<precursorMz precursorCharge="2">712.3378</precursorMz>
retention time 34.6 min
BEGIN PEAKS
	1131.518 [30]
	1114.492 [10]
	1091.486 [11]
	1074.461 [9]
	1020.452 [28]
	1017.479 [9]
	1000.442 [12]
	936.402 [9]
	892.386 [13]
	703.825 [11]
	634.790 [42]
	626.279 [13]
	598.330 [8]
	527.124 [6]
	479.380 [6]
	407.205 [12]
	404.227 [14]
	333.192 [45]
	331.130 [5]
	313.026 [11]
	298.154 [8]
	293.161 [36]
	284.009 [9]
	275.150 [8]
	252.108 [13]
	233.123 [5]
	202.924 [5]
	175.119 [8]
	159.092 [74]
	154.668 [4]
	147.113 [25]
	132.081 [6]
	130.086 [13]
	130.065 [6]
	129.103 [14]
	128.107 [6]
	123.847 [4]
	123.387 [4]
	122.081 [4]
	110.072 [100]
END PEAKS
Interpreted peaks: {"imm(H)": 110.072, "a1": 128.107, "y1-H2O": 129.103, "y1-NH3": 130.086, "y1": 147.113, "imm(W)": 159.092, "internal HN": 252.108, "b2-H2O": 275.150, "b2": 293.161, "y2": 333.192, "y3": 404.227, "b3": 407.205, "y10-NH3++": 626.279, "y10++": 634.790, "prec-NH3++": 703.825, "b7": 892.386, "y8-NH3": 1000.442, "y8": 1017.479, "b8": 1020.452, "b9-NH3": 1074.461, "b9": 1091.486, "y9-NH3": 1114.492, "y9": 1131.518}
Likeliest peptide: (ac)-IHNQNNEQAWK
Assignment confidence: confident, 99%
Calculated monoisotopic mass: 1422.6640 Da | Cleavages seen: 7 of 10 | Source protein: Holocytochrome c-type synthase (HCCS, P53701) | Position in protein: 153-163 | Species: Homo sapiens | Observed mass: 1422.661 Da | Order not shown by the fragments: Q4-E7

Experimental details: Organism: Homo sapiens. Cleaved with trypsin. Tandem mass spectra were obtained by HCD.